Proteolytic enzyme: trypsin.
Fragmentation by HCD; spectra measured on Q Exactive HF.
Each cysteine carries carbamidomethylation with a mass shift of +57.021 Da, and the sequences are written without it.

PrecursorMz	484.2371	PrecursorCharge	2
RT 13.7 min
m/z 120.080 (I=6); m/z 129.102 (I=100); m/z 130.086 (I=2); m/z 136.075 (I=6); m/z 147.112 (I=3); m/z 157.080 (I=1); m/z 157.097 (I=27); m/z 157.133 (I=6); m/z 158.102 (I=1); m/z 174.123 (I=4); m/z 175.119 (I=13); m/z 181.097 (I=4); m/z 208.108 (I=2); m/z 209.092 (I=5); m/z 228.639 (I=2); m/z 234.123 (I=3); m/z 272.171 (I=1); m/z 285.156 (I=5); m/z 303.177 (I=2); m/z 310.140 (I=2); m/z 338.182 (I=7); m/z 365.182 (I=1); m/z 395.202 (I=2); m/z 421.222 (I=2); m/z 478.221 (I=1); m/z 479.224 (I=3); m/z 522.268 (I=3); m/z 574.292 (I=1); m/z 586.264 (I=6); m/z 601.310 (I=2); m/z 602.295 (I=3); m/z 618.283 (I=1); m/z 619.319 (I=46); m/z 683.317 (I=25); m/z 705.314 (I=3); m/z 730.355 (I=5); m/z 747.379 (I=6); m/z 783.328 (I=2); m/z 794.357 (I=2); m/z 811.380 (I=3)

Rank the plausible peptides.
GVQPTM[+15.9949]YR (99%)

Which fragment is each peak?
| m/z | ion |
|---|---|
| 175.12 | y1 |
| 338.18 | y2 |
| 586.26 | y4 |
| 683.32 | y5 |
| 811.38 | y6 |
| 157.10 | b2 |
| 285.16 | b3 |
| 421.22 | y3-CH4SO |
| 522.27 | y4-CH4SO |
| 619.32 | y5-CH4SO |
| 747.38 | y6-CH4SO |
| 794.36 | y6-NH3 |
| 365.18 | b4-NH3 |
| 129.10 | a2 |
| 136.08 | Y immonium |